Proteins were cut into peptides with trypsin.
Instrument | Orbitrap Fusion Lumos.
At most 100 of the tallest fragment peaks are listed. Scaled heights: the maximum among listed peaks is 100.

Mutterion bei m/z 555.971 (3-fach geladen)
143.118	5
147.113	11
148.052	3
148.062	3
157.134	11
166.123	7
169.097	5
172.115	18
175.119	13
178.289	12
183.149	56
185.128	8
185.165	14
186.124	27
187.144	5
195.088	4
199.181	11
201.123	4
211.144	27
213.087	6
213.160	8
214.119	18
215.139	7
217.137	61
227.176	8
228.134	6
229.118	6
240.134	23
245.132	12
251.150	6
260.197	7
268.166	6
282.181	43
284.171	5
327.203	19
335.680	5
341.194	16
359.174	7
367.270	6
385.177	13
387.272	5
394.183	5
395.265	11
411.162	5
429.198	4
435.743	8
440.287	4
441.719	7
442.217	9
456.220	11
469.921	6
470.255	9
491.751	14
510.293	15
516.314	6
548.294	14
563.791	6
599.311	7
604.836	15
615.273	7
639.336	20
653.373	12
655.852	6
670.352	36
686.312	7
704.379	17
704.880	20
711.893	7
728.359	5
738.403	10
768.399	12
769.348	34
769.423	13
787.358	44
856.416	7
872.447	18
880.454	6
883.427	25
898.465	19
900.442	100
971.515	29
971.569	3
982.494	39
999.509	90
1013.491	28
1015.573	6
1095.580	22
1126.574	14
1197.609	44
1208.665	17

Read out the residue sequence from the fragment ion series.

The precursor has m/z 555.971 and charge 3+, which gives a neutral mass of 1664.891 Da.

y series, reading in from the C-terminus, initial value water plus a proton (19.018):
y1 175.119: +156.101 = R
y3 387.272: +212.153 = possibly L/I + V
y4 516.314: +129.042 = E
y5 653.373: +137.059 = H
y6 768.399: +115.026 = D
y7 883.427: +115.028 = D
y8 982.494: +99.067 = V
y9 1095.580: +113.086 = L/I
y10 1208.665: +113.085 = L/I
What is left from the last y ion to MH+: 457.23 = a gap, left open

Reading the b ions from the N-terminus, with a proton (1.007) as the start:
b2 245.132: +244.125 = possibly F + P, or L/I + M
b3 359.174: +114.042 = N

Joining the ladders at b 359.174 and y 1208.665: 99.07 = V

Reading, N- to C-terminus: [gap 244.125]NVLLVDDHE[gap 212.153]R (unresolved stretches are given as masses). Any L could be I.

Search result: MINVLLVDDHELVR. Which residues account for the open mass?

244.125 = MI (calculated 244.125)
212.153 = LV (calculated 212.152)
Peptide mass: 1664.892 Da (calculated).

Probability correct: 0.99
Peaks accounted for: y1 (175.119), a2 (217.137), b2 (245.132), internal INV (327.203), b3 (359.174), y3 (387.272), internal INVL (440.287), y7++ (442.217), y8++ (491.751), y4 (516.314), y9++ (548.294), y10++ (604.836), y5 (653.373), y6 (768.399), y7 (883.427), y8 (982.494), y9 (1095.580), y10 (1208.665)